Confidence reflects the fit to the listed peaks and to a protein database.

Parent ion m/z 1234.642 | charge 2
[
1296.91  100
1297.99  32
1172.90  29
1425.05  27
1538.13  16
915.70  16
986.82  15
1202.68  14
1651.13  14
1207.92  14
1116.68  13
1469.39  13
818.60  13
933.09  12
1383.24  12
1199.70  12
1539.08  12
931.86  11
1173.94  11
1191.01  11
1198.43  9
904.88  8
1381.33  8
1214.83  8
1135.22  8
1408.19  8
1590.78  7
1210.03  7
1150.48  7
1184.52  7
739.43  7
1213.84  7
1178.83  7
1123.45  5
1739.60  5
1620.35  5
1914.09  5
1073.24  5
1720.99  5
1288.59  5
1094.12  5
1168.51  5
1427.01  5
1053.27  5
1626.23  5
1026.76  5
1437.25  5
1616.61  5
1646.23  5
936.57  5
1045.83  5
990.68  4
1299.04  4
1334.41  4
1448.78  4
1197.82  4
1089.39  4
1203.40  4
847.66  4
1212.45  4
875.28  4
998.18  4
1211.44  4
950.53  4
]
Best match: LGEIEEFILQPNVANLQNVGDR
Assignment confidence: probable, 90%
PTMs: none
Theoretical neutral mass: 2467.2707 Da
Bonds covered: 7 of 21
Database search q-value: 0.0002
Peak annotations:
ion	m/z
b(7)	818.60
y(8)	915.70
b(8)	931.86
y(9)	986.82
b(9)-H2O	1026.76
b(10)	1172.90
b(10)+i	1173.94
y(11)	1199.70
y(12)	1296.91
y(12)+i	1297.99
y(13)	1425.05
y(14)	1538.13
y(14)+i	1539.08
y(15)	1651.13

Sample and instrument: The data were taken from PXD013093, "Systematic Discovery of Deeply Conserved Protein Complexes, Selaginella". Species: Selaginella moellendorffii. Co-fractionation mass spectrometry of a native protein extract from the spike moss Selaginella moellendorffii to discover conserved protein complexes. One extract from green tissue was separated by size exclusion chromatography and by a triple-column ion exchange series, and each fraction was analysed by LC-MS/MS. Native extract in Tris/NaCl/NP40 buffer; SEC or triple-column ion exchange (PolyWax, PolyWax, PolyCAT) HPLC fractionation; SP3 or ultrafiltration buffer exchange, reduction/alkylation, trypsin digest, C18 desalting; 75 min data-dependent LC-MS/MS on Orbitrap Fusion/Lumos. The proteins were cleaved with trypsin. Instrument | Orbitrap Fusion Lumos. Fragment m/z values are accurate only to about 0.5.